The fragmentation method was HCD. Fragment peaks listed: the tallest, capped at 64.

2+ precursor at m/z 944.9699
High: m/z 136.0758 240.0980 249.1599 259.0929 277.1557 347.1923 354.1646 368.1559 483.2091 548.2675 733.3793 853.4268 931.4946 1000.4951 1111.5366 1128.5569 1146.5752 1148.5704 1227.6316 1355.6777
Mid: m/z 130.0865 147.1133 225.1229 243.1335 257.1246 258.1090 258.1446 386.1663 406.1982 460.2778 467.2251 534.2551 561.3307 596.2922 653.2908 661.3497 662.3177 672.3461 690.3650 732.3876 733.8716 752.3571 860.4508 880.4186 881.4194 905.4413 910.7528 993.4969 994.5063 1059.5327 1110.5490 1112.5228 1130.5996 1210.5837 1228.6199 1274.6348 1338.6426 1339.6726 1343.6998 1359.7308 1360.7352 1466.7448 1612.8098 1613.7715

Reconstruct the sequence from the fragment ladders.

The precursor sits at m/z 944.9699 with charge 2+, so the neutral mass is 1887.925 Da.

y series, read from the C-terminus, beginning at water plus a proton (19.018):
y1 147.1133: +128.0955 = K
y3 347.1923: +200.0790 = possibly A + E
y4 460.2778: +113.0855 = L/I
y5 561.3307: +101.0529 = T
y6 690.3650: +129.0343 = E
y7 853.4268: +163.0618 = Y
y8 1000.4951: +147.0683 = F
y9 1128.5569: +128.0618 = Q
y10 1227.6316: +99.0747 = V
y11 1355.6777: +128.0461 = Q
Last y -> MH+ (whole peptide): 533.25 = a stretch that the mass alone does not identify

Here is the b series, read from the N-terminus and starting from a proton (1.007):
b2 277.1557: +276.1484 = possibly L/I + Y
b3 406.1982: +129.0425 = E
b4 534.2551: +128.0569 = Q
b5 662.3177: +128.0626 = Q
b 1613.7715: +951.4538 = a stretch that the mass alone does not identify
Beyond the last b ion, up to the whole peptide (MH+, less water): 257.15 = possibly E + K, or R + T

Given the precursor mass, the b ion at 1613.7715 and the y ion at 347.1923 break bonds that are 71.02 apart: A
Given the precursor mass, the b ion at 1613.7715 and the y ion at 147.1133 break bonds that are 129.06 apart: E

These steps get as far as <276.1484>EQQVQFYETLAEK, leaving the gaps open. L is written for L/I.

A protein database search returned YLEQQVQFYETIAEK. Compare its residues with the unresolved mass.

276.1484: YL, 276.147 by calculation
The whole peptide comes to 1887.925 Da, against 1887.925 measured.

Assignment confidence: near certain, 99%
Annotation:
130.0865: y1-17
136.0758: Y immonium
147.1133: y1
225.1229: internal LE-18
240.0980: internal EQ-18
243.1335: internal LE
249.1599: a2
257.1246: internal QQ
258.1090: internal EQ
258.1446: y2-18
277.1557: b2
347.1923: y3
368.1559: internal EQQ-18
386.1663: internal EQQ
406.1982: b3
460.2778: y4
534.2551: b4
561.3307: y5
662.3177: b5
672.3461: y6-18
690.3650: y6
733.3793: y12-18^2+
733.8716: y12-17^2+
853.4268: y7
1000.4951: y8
1110.5490: y9-18
1111.5366: y9-17
1128.5569: y9
1210.5837: y10-17
1227.6316: y10
1338.6426: y11-17
1355.6777: y11
1466.7448: y12-17
1612.8098: y13
1613.7715: b13